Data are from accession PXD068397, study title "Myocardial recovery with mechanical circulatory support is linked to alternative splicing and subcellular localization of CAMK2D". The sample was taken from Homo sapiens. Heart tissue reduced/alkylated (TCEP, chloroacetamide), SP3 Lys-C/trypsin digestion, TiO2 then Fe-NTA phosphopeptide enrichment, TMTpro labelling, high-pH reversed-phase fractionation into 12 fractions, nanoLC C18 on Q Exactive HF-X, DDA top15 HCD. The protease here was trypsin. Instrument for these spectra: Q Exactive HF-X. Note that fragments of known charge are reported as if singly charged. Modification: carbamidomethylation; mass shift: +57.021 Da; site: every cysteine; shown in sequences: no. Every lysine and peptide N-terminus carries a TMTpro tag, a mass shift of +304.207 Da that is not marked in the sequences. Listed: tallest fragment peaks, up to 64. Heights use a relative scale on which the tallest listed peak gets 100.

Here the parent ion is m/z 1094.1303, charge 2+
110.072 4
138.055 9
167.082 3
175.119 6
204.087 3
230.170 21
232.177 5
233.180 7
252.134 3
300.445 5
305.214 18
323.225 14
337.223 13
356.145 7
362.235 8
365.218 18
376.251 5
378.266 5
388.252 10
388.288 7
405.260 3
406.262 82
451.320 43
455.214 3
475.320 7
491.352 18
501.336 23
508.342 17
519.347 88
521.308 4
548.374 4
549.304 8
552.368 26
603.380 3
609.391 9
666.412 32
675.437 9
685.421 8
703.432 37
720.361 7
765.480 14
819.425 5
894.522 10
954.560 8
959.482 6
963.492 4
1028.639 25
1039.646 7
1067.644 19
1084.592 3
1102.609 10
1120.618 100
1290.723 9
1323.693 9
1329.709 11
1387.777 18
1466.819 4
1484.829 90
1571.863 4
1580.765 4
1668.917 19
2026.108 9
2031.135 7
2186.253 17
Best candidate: TIPSPPGIPEEVGTGK, secure, 99%
Theoretical neutral mass: 2186.2444 Da
Mass error: +0.8 ppm
Share of listed intensity explained: 73%
Bond coverage: 14 of 15
From protein: Titin (TTN, Q8WZ42)
Location: 30165-30180
Organism: Homo sapiens
Specificity: one end was not made by the enzyme
Order taken from the database: P9-E10
Annotation: 252.134 PPG internal; 305.214 cleaved tag; 356.145 PEE internal; 365.218 PPGI internal; 378.266 a1; 406.262 b1; 451.320 y1; 455.214 PEEV internal; 491.352 a2; 501.336 b2-H2O; 508.342 y2; 519.347 b2; 549.304 PSPPGI internal; 609.391 y3; 666.412 y4; 675.437 a4; 685.421 b4-H2O; 703.432 b4; 765.480 y5; 894.522 y6; 954.560 b7; 1039.646 a8; 1067.644 b8; 1102.609 y8-H2O; 1120.618 y8; 1290.723 y10; 1387.777 y11; 1466.819 y12-H2O; 1484.829 y12; 1571.863 y13; 1668.917 y14